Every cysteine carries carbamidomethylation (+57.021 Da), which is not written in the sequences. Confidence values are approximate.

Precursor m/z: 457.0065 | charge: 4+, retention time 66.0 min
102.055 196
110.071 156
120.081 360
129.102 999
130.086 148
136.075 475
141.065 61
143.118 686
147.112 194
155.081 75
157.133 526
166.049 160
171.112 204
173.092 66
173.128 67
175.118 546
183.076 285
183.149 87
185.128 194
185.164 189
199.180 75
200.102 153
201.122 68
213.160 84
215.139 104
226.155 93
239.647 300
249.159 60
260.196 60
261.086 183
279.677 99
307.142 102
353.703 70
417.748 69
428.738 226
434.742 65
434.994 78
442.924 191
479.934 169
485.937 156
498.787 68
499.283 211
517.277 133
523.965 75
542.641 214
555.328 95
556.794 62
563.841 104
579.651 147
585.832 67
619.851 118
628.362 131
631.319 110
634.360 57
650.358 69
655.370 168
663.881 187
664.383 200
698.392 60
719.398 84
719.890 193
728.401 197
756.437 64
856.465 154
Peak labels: 175.118 = y1 +R; 279.677 = y4^2+ +VQR; 563.841 = y9^2+; 628.362 = y10^2+ +E; 663.881 = y11^2+ +A; 442.924 = y11^3+; 728.401 = y12^2+ +E; 485.937 = y12^3+; 542.641 = y14^3+ +GL; 200.102 = b2 +AQ; 498.787 = y8-NH3^2+; 555.328 = y9-NH3^2+; 619.851 = y10-NH3^2+; 655.370 = y11-NH3^2+; 719.398 = y12-H2O^2+; 719.890 = y12-NH3^2+; 183.076 = b2-NH3; 102.055 = imm E; 664.383 = y11^2+ iso1
Interpretation: AQGLEAELARVEVQRR
Reliability: fairly confident
Runners-up: n/a
Modified residues: none
Chemical formula: C76H133N27O25
Explained intensity: 31%
From protein: Rootletin (CROCC, Q5TZA2)
Protein's organism: Homo sapiens
Measured neutral mass: 1823.997 Da
Order taken from the database: A1-Q2, G3-L4, L8-E12, V13-R15

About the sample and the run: The sample was taken from Homo sapiens. Conditions of this sample: material: peripheral blood mononuclear cells; treatment: untreated control; extract: nuclear proteins; method: Q Exactive LC-MS/MS. The protease here was trypsin. Fragmentation technique: HCD.